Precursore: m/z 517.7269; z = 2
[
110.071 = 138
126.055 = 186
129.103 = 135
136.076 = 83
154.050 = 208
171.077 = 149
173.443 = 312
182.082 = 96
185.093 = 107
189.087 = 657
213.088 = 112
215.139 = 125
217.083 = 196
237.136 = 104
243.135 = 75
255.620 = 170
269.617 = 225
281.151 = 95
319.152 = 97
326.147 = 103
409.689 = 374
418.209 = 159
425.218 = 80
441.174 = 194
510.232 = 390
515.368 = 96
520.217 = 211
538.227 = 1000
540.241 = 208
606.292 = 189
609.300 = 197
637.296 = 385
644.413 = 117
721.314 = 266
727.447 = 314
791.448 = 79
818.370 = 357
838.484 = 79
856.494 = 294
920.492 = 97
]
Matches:
1) SEPDSTHVY (secure, 99%)
PTMs: none | Molecular formula: C44H63N11O18 | Monoisotopic mass: 1033.4353 Da | Error: +3.9 ppm | Bonds covered: 6 of 8 | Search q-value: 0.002 | Organism: Homo sapiens
Explained peaks: imm(H) (110.07), imm(Y) (136.08), y1+ (182.08), a2+ (189.09), b2+ (217.08), y2+ (281.15), int. STH (326.15), y7++ (409.69), y3+ (418.21), int. STHV (425.22), int. DSTH (441.17), int. PDSTH (538.23), y5+ (606.29), int. PDSTHV (637.30), y6+ (721.31), y7+ (818.37)

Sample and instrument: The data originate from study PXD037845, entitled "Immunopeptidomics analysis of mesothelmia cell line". Sample source (organism): Homo sapiens. Take into account that no protease digestion was applied to these peptides. Instrument = Orbitrap Fusion.